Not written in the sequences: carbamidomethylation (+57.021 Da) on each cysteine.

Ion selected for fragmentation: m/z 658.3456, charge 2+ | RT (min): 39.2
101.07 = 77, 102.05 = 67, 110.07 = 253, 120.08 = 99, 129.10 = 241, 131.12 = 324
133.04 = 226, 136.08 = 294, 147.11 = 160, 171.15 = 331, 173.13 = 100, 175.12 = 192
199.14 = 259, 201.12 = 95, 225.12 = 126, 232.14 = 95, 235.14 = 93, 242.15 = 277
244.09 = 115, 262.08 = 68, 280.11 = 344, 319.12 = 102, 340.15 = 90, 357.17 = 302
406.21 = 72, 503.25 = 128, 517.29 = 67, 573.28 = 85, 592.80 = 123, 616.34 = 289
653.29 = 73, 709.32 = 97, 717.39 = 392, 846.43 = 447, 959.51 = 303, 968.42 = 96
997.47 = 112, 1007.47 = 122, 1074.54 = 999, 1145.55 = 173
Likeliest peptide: LQDLETLQAER
Assignment confidence: 0.99
Competing matches: none
Mods: none | Formula: C55H94N16O21 | Share of listed intensity explained: 50% | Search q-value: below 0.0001 | Measured neutral mass: 1314.677 Da | Order not shown by the fragments: L1-Q2, Q8-E10
Annotated peaks:
101.07 = 77 immonium Q, 102.05 = 67 immonium E, 110.07 = 253 ?, 120.08 = 99 ?, 129.10 = 241 ?, 131.12 = 324 ?
133.04 = 226 ?, 136.08 = 294 ?, 147.11 = 160 ?, 171.15 = 331 ?, 173.13 = 100 ?, 175.12 = 192 y1
199.14 = 259 ?, 201.12 = 95 ?, 225.12 = 126 b2-17, 232.14 = 95 ?, 235.14 = 93 ?, 242.15 = 277 b2
244.09 = 115 internal QD, 262.08 = 68 ?, 280.11 = 344 ?, 319.12 = 102 ?, 340.15 = 90 b3-17, 357.17 = 302 b3
406.21 = 72 ?, 503.25 = 128 y4, 517.29 = 67 ?, 573.28 = 85 ?, 592.80 = 123 y10-18(2+), 616.34 = 289 y5
653.29 = 73 ?, 709.32 = 97 ?, 717.39 = 392 y6, 846.43 = 447 y7, 959.51 = 303 y8, 968.42 = 96 ?
997.47 = 112 ?, 1007.47 = 122 ?, 1074.54 = 999 y9, 1145.55 = 173 ?

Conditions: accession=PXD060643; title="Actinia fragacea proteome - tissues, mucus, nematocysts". The sample material stems from Actinia fragacea. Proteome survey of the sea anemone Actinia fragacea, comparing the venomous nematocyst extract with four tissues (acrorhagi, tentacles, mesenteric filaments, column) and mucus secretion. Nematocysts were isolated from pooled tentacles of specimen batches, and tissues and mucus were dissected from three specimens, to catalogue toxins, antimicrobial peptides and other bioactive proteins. Sample details: material: nematocysts; extract: SDT buffer protein extract, trypsin digest. Proteins were digested with trypsin. Instrument = Q Exactive HF.